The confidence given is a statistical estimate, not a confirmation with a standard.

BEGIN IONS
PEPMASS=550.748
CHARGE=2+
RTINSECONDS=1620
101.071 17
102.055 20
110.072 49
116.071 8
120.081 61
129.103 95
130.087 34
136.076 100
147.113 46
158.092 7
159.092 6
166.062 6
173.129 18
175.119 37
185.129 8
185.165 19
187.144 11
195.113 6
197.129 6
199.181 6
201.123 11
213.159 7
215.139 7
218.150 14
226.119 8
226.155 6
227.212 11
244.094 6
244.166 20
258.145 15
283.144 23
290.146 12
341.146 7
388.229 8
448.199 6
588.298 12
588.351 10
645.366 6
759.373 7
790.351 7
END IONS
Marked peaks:
ion	m/z
immonium E	102.055
immonium F	120.081
y1-H2O	129.103
y1-NH3	130.087
immonium Y	136.076
y1	147.113
y2-NH3	201.123
y2	218.150
a2	283.144
y4	448.199
y7	790.351
Sequence: YFENVDDAK
Confidence: 0.98
Alternative assignments: none
Formula: C49H69N11O18 | Explained intensity: 55% | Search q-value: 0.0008 | From protein: Transformer-2 protein homolog beta (TRA2B, P62995) | Precursor neutral mass: 1099.481 Da

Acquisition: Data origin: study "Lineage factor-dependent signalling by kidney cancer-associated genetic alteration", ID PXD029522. Taxonomy: Homo sapiens. Experimental condition: material: cells; health: clear cell renal cell carcinoma; treatment: anti-HIF2A pull-down. For digestion, trypsin was used. These are HCD spectra acquired on Q Exactive.